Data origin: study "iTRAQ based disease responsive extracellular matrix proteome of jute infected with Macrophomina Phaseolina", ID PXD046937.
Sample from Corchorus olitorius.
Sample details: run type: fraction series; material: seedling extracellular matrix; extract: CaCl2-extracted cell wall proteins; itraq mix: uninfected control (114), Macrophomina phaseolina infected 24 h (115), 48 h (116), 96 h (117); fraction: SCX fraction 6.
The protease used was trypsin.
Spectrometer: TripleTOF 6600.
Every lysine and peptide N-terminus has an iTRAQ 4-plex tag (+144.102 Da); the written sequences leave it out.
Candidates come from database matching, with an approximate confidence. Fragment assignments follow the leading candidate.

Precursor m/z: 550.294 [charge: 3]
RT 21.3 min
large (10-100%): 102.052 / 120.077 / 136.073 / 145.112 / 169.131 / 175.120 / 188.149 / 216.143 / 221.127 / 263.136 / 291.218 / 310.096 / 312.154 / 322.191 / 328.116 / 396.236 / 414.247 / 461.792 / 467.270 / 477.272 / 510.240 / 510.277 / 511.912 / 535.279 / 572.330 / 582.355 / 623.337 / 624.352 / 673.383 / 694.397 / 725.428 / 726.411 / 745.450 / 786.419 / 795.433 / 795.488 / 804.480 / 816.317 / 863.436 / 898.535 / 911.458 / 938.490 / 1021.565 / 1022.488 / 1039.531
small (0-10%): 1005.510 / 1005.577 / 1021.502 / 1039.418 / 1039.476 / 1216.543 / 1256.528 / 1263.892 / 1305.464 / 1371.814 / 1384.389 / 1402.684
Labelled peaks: 175.12 y1; 322.19 y2; 510.28 y4; 623.34 y5; 694.40 y6; 795.43 y7; 1039.53 y9; 216.14 b1; 414.25 b3; 725.43 b6; 1021.50 y9-H2O; 1022.49 y9-NH3; 396.24 b3-H2O; 188.15 a1; 312.15 internal PVD; 102.05 imm(E); 145.11 whole tag
Candidate: APTPVDETALSTFR
Certainty: secure
Molecular formula: C70[13C]3H117N18[15N]O24 | Theoretical neutral mass: 1647.8590 Da | Explained intensity: 43% | Bonds covered: 10 of 13 | Protein: Chalcone-flavonone isomerase family protein (COLO4_17448, A0A1R3JCQ8) | Precursor neutral mass: 1647.860 Da | Order not shown by the fragments: P2-T3, P4-V5, S11-T12